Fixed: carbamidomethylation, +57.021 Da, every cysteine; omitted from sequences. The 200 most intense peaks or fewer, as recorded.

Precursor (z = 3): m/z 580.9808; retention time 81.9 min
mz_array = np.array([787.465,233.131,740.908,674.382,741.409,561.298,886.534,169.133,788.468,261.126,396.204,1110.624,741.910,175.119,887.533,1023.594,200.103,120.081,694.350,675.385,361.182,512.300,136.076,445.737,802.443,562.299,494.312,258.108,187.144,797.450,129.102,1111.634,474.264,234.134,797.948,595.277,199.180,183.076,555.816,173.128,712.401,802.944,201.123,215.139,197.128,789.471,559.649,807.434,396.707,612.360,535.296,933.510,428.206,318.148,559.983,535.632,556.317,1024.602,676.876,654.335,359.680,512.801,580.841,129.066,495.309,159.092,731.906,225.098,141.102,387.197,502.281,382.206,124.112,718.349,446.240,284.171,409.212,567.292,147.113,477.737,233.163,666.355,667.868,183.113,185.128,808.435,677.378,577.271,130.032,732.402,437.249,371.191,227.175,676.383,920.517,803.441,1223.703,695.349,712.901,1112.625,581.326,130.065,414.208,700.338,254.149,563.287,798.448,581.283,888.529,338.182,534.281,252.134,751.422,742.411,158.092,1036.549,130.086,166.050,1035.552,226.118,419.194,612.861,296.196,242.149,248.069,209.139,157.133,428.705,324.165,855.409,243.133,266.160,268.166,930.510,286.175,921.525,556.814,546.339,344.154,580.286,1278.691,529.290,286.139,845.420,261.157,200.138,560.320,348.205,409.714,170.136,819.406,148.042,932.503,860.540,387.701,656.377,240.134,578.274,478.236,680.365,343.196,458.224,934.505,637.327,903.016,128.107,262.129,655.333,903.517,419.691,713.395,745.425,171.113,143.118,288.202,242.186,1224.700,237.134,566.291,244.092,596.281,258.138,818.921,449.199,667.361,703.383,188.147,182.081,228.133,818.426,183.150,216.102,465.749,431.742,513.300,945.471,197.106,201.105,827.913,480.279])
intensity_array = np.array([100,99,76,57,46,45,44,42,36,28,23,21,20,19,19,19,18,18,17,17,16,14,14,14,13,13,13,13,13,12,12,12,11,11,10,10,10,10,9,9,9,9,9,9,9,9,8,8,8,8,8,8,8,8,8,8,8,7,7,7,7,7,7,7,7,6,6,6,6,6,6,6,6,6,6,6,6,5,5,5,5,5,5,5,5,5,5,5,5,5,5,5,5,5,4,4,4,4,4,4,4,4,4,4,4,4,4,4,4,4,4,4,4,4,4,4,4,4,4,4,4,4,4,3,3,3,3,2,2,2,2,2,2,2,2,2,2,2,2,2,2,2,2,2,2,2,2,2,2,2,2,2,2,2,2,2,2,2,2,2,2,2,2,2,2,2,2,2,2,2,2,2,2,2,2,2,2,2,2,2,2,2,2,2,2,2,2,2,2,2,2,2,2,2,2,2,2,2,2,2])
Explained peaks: 175.119 [y1 +R], 361.182 [y3 +GE], 474.264 [y4 +L], 561.298 [y5 +S], 674.382 [y6 +L], 787.465 [y7 +L], 886.534 [y8 +V], 1023.594 [y9 +H], 512.300 [y9^2], 1110.624 [y10 +S], 555.816 [y10^2], 1223.703 [y11 +L], 612.360 [y11^2], 676.876 [y12^2 +E], 712.401 [y13^2 +A], 740.908 [y14^2 +G], 797.450 [y15^2 +L], 261.126 [b2 +M[Oxidation]L], 318.148 [b3 +G], 718.349 [b7], 855.409 [b8 +H], 428.206 [b8^2], 477.737 [b9^2 +V], 534.281 [b10^2 +L], 158.092 [y1-17], 344.154 [y3-17], 656.377 [y6-18], 667.868 [y12-18^2], 731.906 [y14-18^2], 197.128 [b2-64], 254.149 [b3-64], 700.338 [b7-18], 419.194 [b8-18^2], 233.131 [a2], 559.649 [p-64^3], 129.066 [internal GA], 143.118 [internal LG-28], 171.113 [internal LG], 173.128 [internal LS-28], 183.113 [internal LS-18], 199.180 [internal LL-28], 201.123 [internal LS], 209.139 [internal HV-28], 215.139 [internal EL-28], 225.098 [internal SH], 227.175 [internal LL], 237.134 [internal HV], 242.149 [internal LGA], 243.133 [internal EL], 258.108 [internal GAE], 324.165 [internal SHV], 338.182 [internal LSH], 371.191 [internal LGAE], 437.249 [internal LSHV], 234.134 [a2+i], 262.129 [b2+i], 428.705 [b8^2+i], 478.236 [b9^2+i], 512.801 [y9^2+i], 513.300 [y9^2+2i], 556.317 [y10^2+i], 556.814 [y10^2+2i], 559.983 [p-64^3+i], 560.320 [p-64^3+2i], 562.299 [y5+i], 612.861 [y11^2+i], 675.385 [y6+i], 676.383 [y6+2i], 677.378 [y12^2+i], 712.901 [y13^2+i], 732.402 [y14-18^2+i], 741.409 [y14^2+i], 741.910 [y14^2+2i], 742.411 [y14^2+3i], 788.468 [y7+i], 789.471 [y7+2i], 797.948 [y15^2+i], 798.448 [y15^2+2i], 887.533 [y8+i], 888.529 [y8+2i], 1024.602 [y9+i], 1111.634 [y10+i], 1224.700 [y11+i]
Candidate: M[Oxidation]LGAELSHVLLSLGER, 0.99
Mods: oxidation on M1; Molecular formula: C75H129N21O24S; Monoisotopic mass: 1739.9240 Da; Precursor error: -2.0 ppm; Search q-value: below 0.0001; Protein match: Myosin light chain alkali (A0A7M7HFB4); Position in protein: 101-116; Measured neutral mass: 1739.921 Da

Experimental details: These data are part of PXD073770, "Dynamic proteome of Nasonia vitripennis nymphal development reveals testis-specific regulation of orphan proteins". Source species: Nasonia vitripennis. Digestion protease: trypsin. Instrument of acquisition: Q Exactive HF.